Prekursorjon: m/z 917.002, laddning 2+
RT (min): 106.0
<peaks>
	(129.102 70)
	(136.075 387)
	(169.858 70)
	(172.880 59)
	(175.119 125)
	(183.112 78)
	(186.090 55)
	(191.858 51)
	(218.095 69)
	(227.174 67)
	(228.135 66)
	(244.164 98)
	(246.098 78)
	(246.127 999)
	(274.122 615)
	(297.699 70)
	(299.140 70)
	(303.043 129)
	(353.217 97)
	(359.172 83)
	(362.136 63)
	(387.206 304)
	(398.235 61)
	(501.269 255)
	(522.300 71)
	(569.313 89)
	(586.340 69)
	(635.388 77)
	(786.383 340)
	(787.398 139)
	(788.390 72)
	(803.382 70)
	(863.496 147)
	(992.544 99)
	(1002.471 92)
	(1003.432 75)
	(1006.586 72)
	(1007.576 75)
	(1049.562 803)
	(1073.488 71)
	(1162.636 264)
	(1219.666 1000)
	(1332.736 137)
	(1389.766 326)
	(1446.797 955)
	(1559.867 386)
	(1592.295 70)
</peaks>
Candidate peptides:
1. C[Carbamidomethyl]LLGGLGLGEEVIAYLR [confident]
Modified residues: carbamidomethylation on C1; Elemental formula: C82H137N21O24S; Matched intensity: 72%; Bonds covered: 12 of 16; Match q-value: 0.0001; Measured neutral mass: 1831.989 Da; Order not fixed by the main ion series: C1-L2, E11-V12, A14-L16
Ions assigned:
Imm-Y	136.075
y1	175.119
internal LL	227.174
internal LGG	228.135
a2	246.127
b2	274.122
b3	387.206
y4	522.300
y5	635.388
y7	863.496
y8	992.544
y9	1049.562
y10	1162.636
y11	1219.666
y12	1332.736
y13	1389.766
y14	1446.797
y15	1559.867

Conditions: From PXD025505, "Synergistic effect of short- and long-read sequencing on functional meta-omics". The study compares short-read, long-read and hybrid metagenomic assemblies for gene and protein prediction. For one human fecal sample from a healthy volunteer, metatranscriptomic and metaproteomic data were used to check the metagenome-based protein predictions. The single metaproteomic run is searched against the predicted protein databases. Sample details: organism: human gut metagenome; material: feces; clinical group: healthy; extract: protein fraction from sequential DNA/RNA/protein extraction, in-gel tryptic digest. Enzyme used for proteolysis: trypsin. The mass spectrometer used for acquisition was Q Exactive HF.